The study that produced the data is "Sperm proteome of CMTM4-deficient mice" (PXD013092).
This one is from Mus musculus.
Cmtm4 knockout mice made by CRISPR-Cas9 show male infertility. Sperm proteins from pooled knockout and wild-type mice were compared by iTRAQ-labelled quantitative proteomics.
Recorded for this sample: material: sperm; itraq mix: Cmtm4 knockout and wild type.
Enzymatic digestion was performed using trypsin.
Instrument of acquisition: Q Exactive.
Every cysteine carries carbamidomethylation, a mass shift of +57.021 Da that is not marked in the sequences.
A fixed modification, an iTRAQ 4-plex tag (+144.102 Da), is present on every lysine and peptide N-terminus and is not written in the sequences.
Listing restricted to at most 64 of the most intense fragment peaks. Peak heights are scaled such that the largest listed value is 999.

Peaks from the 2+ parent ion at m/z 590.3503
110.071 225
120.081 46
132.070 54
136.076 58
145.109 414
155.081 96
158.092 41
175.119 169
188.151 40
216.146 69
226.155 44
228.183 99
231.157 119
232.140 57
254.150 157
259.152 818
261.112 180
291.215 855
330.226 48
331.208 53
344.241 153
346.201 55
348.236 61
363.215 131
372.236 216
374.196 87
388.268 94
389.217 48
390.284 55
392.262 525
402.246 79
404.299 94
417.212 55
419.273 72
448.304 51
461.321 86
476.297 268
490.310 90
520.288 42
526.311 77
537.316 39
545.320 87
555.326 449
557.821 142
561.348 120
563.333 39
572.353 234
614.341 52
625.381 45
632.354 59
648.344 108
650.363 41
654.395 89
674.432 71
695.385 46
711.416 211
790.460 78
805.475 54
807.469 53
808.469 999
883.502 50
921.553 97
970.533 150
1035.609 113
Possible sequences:
- NLPGVYTK [firm, 99%]
Modifications: only the fixed ones
Calculated monoisotopic mass: 1178.6903 Da
Bond coverage: 7 of 7
Protein: Serine protease 52 (Prss52, Q9D9M0)
Residues: 267-274
Observed mass: 1178.686 Da
Order not shown by the fragments: none
Assigned peaks:
136.076  imm. Y
145.109  cleaved tag
155.081  internal-PG
231.157  a1+
254.150  internal-PGV
259.152  b1+
291.215  y1+
344.241  a2+
372.236  b2+
392.262  y2+
417.212  internal-PGVY
526.311  b4+
537.316  y3-H2O+
555.326  y3+
625.381  b5+
654.395  y4+
711.416  y5+
790.460  y6-H2O+
808.469  y6+
921.553  y7+